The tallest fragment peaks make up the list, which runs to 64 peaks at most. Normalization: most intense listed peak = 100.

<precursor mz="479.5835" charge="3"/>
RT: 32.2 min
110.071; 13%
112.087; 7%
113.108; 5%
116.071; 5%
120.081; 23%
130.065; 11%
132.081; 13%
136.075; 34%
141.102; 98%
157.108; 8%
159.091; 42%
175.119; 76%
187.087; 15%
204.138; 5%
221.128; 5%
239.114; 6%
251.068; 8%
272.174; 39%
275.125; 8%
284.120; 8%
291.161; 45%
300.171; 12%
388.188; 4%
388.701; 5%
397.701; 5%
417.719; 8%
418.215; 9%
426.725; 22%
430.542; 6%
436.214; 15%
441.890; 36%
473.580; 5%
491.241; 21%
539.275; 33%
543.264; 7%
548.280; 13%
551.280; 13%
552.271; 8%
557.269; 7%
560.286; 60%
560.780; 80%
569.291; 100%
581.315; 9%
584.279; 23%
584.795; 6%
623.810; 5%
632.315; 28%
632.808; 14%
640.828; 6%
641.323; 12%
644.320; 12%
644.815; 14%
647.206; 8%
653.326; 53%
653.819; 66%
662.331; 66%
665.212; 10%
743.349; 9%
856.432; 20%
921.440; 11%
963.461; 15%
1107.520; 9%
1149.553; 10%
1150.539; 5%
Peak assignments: imm R-NH3 112.087 | imm Y 136.075 | y1-H2O 157.108 | imm W 159.091 | y1 175.119 | a2 272.174 | y4++ 291.161 | b2 300.171 | y6-H2O++ 417.719 | y6-NH3++ 418.215 | y6++ 426.725 | y10+++ 441.890 | p-H2O+++ 473.580 | y9-H2O++ 560.286 | y9-NH3++ 560.780 | y9++ 569.291 | y4 581.315 | y10-H2O++ 653.326 | y10-NH3++ 653.819 | y10++ 662.331 | b7 856.432
Match: LWGIDRDSYRR 0.98
Modified residues: none | Calculated monoisotopic mass: 1435.7320 Da | Error: -2.3 ppm | Explained intensity: 59% | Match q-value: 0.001 | Residues whose order the peaks leave open: G3-D5, R6-D7, S8-R10

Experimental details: Species in the dataset: Homo sapiens and Mus musculus. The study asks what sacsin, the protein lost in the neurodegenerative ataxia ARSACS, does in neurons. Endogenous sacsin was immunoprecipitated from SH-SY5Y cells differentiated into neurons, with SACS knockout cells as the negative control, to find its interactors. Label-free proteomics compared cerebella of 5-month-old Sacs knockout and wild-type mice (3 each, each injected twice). Recorded for this sample: strain: C57BL/6; material: cerebellum; genotype: wild type; extract: whole tissue lysate (8 M urea); method: Orbitrap Exploris 480. The proteins underwent trypsin digestion. MS/MS fragmentation: HCD.